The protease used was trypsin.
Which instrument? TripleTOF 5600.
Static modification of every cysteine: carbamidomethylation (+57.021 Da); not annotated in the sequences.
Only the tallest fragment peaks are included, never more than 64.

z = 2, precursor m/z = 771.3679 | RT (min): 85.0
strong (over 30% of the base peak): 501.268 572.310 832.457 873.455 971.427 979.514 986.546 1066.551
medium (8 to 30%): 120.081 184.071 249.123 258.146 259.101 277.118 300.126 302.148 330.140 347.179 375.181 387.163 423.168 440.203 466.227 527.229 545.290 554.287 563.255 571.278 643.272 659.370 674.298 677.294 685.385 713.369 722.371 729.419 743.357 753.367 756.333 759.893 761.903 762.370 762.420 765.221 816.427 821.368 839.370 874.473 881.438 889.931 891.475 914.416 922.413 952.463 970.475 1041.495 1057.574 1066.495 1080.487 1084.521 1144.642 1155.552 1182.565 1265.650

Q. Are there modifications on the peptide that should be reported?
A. Yes. To report: phosphorylation on S15.

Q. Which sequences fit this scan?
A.
* GGGQSALGSALGLMS(ph)R, probability 0.90

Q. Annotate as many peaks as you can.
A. {"300.126": "b4", "330.140": "GGQS internal", "375.181": "y3-H3PO4", "387.163": "b5", "545.290": "y5-H3PO4", "571.278": "b7", "643.272": "y5", "722.371": "prec-H3PO4(2+)", "729.419": "y7-H3PO4", "756.333": "y6", "762.370": "prec-H2O(2+)", "816.427": "y8-H3PO4", "873.455": "y9-H3PO4", "881.438": "b11-H2O", "914.416": "y8", "971.427": "y9", "986.546": "y10-H3PO4", "1057.574": "y11-H3PO4", "1066.495": "y10-H2O", "1084.521": "y10", "1155.552": "y11", "1182.565": "b14-H2O"}
Probably co-isolated: EFAQSFFLAPQEK/2 at m/z 771.38, with b2 277.118, y4 501.268, y6 685.385, y7 832.457, y8 979.514, b9 1041.495, y9 1066.551, y11 1265.650